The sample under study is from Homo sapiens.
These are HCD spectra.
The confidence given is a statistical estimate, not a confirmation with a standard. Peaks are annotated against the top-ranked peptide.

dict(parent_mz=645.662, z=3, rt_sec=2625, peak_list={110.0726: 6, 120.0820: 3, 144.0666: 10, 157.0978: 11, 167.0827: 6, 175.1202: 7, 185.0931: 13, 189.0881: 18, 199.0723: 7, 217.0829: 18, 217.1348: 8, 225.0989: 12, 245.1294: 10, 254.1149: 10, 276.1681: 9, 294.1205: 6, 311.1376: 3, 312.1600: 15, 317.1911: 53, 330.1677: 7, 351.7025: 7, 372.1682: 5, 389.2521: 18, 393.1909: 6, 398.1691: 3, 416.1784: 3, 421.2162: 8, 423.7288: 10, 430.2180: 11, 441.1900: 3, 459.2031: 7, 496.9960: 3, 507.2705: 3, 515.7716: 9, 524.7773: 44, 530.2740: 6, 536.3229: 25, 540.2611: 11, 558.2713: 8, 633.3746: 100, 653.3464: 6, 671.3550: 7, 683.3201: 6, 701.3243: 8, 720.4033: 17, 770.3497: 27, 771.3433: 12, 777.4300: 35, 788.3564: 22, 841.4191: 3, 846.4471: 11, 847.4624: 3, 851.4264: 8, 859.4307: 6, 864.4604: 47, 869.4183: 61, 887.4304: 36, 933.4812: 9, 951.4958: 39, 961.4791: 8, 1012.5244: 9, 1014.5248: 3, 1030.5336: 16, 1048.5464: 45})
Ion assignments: 175.1202 = y(1) | 276.1681 = y(2) | 389.2521 = y(3) | 536.3229 = y(4) | 633.3746 = y(5) | 317.1911 = y(5)²⁺ | 720.4033 = y(6) | 777.4300 = y(7) | 864.4604 = y(8) | 951.4958 = y(9) | 1048.5464 = y(10) | 524.7773 = y(10)²⁺ | 217.0829 = b(2) | 330.1677 = b(3) | 701.3243 = b(6) | 788.3564 = b(7) | 887.4304 = b(8) | 351.7025 = y(6)-H2O²⁺ | 846.4471 = y(8)-H2O | 423.7288 = y(8)-H2O²⁺ | 933.4812 = y(9)-H2O | 1030.5336 = y(10)-H2O | 515.7716 = y(10)-H2O²⁺ | 199.0723 = b(2)-H2O | 312.1600 = b(3)-H2O | 683.3201 = b(6)-H2O | 770.3497 = b(7)-H2O | 869.4183 = b(8)-H2O | 189.0881 = a(2) | 859.4307 = a(8) | 157.0978 = int(PS-CO) | 167.0827 = int(PS-H2O) | 185.0931 = int(PS) | 217.1348 = int(PF-CO) | 225.0989 = int(SH) | 245.1294 = int(PF) | 372.1682 = int(FSH) | 416.1784 = int(PSSGS) | 459.2031 = int(FSHS) | 110.0726 = immonium H | 120.0820 = immonium F
Possible sequences: {"DTLFSHSVPSSGSPFITR": "99%"}
Chemical formula: C86H131N23O28
Calculated mass: 1933.9534 Da
Share of listed intensity explained: 84%
Cleavages seen: 14 of 17
Neutral mass: 1933.964 Da